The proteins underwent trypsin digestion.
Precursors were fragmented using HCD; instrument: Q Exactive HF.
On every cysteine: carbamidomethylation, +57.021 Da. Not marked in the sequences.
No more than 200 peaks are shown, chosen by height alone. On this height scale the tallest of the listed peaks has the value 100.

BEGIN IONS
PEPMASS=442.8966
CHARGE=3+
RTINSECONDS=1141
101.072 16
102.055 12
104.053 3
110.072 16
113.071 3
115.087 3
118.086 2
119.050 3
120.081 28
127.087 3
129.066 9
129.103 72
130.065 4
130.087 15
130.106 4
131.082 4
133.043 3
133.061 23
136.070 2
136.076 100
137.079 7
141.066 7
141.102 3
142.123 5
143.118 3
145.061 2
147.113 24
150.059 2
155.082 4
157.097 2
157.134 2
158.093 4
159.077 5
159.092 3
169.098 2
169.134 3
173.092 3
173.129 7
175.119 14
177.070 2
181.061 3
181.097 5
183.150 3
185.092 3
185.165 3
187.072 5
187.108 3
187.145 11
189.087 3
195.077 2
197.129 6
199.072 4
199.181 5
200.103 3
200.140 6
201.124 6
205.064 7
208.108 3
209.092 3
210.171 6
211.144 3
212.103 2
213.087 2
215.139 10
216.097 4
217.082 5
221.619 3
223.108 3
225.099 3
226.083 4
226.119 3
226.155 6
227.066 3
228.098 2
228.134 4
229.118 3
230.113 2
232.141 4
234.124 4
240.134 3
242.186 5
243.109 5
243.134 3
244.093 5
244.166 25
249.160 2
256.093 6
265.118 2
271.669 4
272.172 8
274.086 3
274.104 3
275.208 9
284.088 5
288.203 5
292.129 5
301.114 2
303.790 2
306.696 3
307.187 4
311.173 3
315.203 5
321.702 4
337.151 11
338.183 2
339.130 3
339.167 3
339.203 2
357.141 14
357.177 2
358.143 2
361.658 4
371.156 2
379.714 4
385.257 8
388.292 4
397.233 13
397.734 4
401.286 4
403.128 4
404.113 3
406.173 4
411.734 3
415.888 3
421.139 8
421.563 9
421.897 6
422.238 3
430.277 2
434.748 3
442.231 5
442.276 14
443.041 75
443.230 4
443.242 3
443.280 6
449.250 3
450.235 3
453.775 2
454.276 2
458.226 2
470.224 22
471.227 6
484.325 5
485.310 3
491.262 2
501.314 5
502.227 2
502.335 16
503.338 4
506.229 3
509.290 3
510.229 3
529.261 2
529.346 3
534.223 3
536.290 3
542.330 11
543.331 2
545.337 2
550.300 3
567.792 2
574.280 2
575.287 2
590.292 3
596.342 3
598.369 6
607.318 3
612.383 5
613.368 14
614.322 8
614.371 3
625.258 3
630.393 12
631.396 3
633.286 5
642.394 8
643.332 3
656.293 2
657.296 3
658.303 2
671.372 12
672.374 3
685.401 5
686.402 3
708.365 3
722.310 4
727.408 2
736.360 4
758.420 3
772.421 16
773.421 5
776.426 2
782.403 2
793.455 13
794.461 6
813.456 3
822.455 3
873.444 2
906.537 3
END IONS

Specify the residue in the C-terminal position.
The residue is lysine (K).

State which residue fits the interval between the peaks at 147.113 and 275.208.
A residue mass of 128.095, that of lysine (K), matches the observed gap of 128.095.

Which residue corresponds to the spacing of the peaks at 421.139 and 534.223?
Measured gap 113.084 versus residue mass 113.084: a match to leucine or isoleucine (L/I).

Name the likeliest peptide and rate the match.
M[Oxidation]GSEIYQNLKK
Estimated confidence: almost certain, 99%
Not ruled out: none close

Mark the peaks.
101.072 (imm. Q); 102.055 (imm. E); 104.053 (imm. M); 129.103 (y1-H2O); 130.087 (y1-NH3); 130.106 (y1-H2O 13C); 136.076 (imm. Y); 137.079 (imm. Y 13C); 141.066 (b2-CH4SO); 147.113 (y1); 177.070 (a2); 205.064 (b2); 228.098 (b3-CH4SO); 256.093 (internal GSE-H2O); 274.086 (b3-H2O); 274.104 (internal GSE); 275.208 (y2); 307.187 (y5-NH3++); 357.141 (b4-CH4SO); 358.143 (b4-CH4SO 13C); 388.292 (y3); 397.233 (y6++); 397.734 (y6++ 13C); 403.128 (b4-H2O); 406.173 (internal YQN); 421.139 (b4); 421.563 (prec-CH4SO+++); 421.897 (prec-CH4SO+++ 13C); 453.775 (y7++); 454.276 (y7++ 13C); 470.224 (b5-CH4SO); 471.227 (b5-CH4SO 13C); 484.325 (y4-H2O); 485.310 (y4-NH3); 502.335 (y4); 503.338 (y4 13C); 506.229 (a5); 509.290 (y8-H2O++); 534.223 (b5); 613.368 (y5-NH3); 614.371 (y5-NH3 13C); 630.393 (y5); 631.396 (y5 13C); 633.286 (b6-CH4SO); 776.426 (y6-NH3); 793.455 (y6); 794.461 (y6 13C); 906.537 (y7)